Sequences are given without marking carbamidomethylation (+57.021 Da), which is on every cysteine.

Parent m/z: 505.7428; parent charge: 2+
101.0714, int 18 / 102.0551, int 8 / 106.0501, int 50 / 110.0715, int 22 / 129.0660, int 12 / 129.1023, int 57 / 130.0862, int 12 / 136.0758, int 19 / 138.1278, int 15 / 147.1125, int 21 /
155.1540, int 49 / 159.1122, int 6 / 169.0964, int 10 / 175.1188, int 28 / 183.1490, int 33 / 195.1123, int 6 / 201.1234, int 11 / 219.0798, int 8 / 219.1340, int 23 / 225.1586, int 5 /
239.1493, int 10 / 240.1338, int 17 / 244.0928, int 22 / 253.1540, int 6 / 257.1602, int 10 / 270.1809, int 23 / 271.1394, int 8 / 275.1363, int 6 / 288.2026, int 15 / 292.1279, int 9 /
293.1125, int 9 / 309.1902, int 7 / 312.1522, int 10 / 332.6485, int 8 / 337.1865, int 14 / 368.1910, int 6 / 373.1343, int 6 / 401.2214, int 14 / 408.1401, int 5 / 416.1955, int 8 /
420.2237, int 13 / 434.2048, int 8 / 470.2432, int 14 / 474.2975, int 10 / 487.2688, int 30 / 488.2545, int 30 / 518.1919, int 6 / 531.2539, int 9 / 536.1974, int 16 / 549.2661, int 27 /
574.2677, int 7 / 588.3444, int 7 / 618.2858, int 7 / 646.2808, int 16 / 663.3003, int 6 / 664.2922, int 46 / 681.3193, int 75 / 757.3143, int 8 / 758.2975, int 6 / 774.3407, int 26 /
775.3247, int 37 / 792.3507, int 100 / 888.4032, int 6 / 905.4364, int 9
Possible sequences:
1. KQYEDQLS, probability 0.99
Formula: C43H67N11O17 | Monoisotopic mass: 1009.4716 Da | Mass error: -0.6 ppm | From protein: Ryanodine receptor 1 (Ryr1, E9PZQ0) | Precursor neutral mass: 1009.471 Da
Explained peaks:
- y_1, 106.05
- y_2, 219.13
- b_2, 257.16
- b_3, 420.22
- b_4, 549.27
- b_4(2+), 275.14
- b_5, 664.29
- b_5(2+), 332.65
- b_6, 792.35
- b_7, 905.44
- y_2-18, 201.12
- b_2-18, 239.15
- b_2-17, 240.13
- b_4-18, 531.25
- b_5-18, 646.28
- b_6-18, 774.34
- b_6-17, 775.32
- b_7-17, 888.40
- internal EDQ, 373.13
- internal YED, 408.14
- internal QYED, 536.20
- imm Q, 101.07
- imm E, 102.06
- imm Y, 136.08

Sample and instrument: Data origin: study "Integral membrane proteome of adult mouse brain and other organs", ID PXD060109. The sample derives from Mus musculus. Recorded for this sample: genotype: wild type; material: skeletal muscle; extract: integral membrane fraction (carbonate-extracted); time: adult. The protease used was trypsin.